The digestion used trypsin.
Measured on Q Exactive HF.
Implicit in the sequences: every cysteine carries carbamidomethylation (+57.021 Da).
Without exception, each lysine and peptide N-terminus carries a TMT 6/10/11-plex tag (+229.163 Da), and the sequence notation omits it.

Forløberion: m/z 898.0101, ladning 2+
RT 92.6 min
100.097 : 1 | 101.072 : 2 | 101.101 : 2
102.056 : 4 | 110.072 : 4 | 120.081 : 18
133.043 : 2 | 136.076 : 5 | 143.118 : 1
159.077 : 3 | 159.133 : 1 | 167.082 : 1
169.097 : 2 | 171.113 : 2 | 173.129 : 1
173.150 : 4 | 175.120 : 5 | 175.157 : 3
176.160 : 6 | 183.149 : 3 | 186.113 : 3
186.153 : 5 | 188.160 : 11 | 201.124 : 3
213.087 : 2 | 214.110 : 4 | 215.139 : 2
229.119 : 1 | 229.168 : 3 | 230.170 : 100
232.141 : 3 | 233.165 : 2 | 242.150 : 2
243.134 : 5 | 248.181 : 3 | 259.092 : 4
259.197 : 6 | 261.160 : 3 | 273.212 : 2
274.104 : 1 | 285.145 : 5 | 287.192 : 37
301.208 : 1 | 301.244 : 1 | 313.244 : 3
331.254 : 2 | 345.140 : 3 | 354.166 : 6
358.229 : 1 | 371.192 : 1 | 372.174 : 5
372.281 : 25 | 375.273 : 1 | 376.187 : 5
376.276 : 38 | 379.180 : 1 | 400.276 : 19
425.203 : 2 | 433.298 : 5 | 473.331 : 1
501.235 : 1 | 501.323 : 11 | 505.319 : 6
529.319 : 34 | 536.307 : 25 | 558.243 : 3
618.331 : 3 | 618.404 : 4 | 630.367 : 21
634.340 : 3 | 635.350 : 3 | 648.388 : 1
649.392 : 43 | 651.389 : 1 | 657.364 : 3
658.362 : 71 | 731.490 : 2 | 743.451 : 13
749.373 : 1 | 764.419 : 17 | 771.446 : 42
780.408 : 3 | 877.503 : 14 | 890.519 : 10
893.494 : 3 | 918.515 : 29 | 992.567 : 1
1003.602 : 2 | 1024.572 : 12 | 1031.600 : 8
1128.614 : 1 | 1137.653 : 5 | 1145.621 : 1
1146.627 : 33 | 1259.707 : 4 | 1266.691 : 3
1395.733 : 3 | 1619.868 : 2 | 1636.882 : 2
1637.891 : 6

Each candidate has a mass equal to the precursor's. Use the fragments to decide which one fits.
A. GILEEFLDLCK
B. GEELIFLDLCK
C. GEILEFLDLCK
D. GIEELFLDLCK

Final answer: D, GIEELFLDLCK. In terms of matched b and y ions, the counts are 14 for A, 14 for B, 14 for C and 18 for D.

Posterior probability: 0.99
Annotated peaks: y1 +K at 376.28 | y2 +C at 536.31 | y3 +L at 649.39 | y4 +D at 764.42 | y5 +L at 877.50 | y6 +F at 1024.57 | y7 +L at 1137.65 | y8 +E at 1266.69 | y9 +E at 1395.73 | b1 +G at 287.19 | b2 +I at 400.28 | b3 +E at 529.32 | b4 +E at 658.36 | b5 +L at 771.45 | b6 +F at 918.52 | b7 +L at 1031.60 | b8 +D at 1146.63 | b9 +L at 1259.71 | b8-H2O at 1128.61 | a1 at 259.20 | a2 at 372.28 | a3 at 501.32 | a4 at 630.37 | a5 at 743.45 | a6 at 890.52 | a7 at 1003.60 | int(LD-CO) at 201.12 | int(IE-CO) at 215.14 | int(LD) at 229.12 | int(LF-CO) at 233.17 | int(IE) at 243.13 | int(EE) at 259.09 | int(LF) at 261.16 | int(IEE-H2O) at 354.17 | int(IEE) at 372.17 | int(FLD) at 376.19 | immonium E at 102.06 | immonium F at 120.08 | immonium C(cam) at 133.04 | intact tag at 230.17